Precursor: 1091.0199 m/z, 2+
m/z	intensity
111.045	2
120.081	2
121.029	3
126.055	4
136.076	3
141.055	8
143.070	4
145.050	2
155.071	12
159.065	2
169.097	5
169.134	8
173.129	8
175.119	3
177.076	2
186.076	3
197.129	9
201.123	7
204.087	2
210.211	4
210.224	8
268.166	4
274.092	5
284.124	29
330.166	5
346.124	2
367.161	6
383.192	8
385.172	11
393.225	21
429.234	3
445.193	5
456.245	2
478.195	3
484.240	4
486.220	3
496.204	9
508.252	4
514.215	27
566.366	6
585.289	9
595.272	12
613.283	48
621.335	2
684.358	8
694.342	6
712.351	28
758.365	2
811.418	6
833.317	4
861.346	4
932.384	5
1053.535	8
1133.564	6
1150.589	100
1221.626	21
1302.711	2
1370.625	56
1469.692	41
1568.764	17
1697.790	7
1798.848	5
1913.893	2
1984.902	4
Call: VPADTEVVC(+45.99)APPTAYIDFAR [very high]
Monoisotopic mass: 2180.0282 Da
Precursor error: -1.4 ppm
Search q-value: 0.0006
Protein match: Triosephosphate isomerase (TPI1, P60174)
Position in protein: 34-53
Protein's organism: Homo sapiens
Observed mass: 2180.025 Da
Fragment annotation: {"120.081": "imm. F", "136.076": "imm. Y", "169.097": "internal PA", "169.134": "a2", "175.119": "y1", "197.129": "b2", "268.166": "b3", "284.124": "internal PAD", "330.166": "internal TEV", "346.124": "internal DTE", "383.192": "b4", "385.172": "internal PADT", "393.225": "y3", "429.234": "internal TEVV", "445.193": "internal DTEV", "456.245": "a5", "484.240": "b5", "508.252": "y4", "514.215": "internal PADTE", "585.289": "a6", "595.272": "b6-H2O", "613.283": "b6", "621.335": "y5", "684.358": "a7", "694.342": "b7-H2O", "712.351": "b7", "811.418": "b8", "1053.535": "y9", "1133.564": "y10-NH3", "1150.589": "y10", "1221.626": "y11", "1370.625": "y12", "1469.692": "y13", "1568.764": "y14", "1697.790": "y15", "1798.848": "y16", "1913.893": "y17", "1984.902": "y18"}

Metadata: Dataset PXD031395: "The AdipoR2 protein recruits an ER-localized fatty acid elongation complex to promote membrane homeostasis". Species in the dataset: Caenorhabditis elegans and Homo sapiens. Experimental condition: strain: HEK293; material: cells; genotype: HA::AdipoR2 stable expression; extract: anti-HA immunoprecipitate; method: Q Exactive HF, HCD. Proteolytic enzyme: trypsin. Dissociation method: HCD.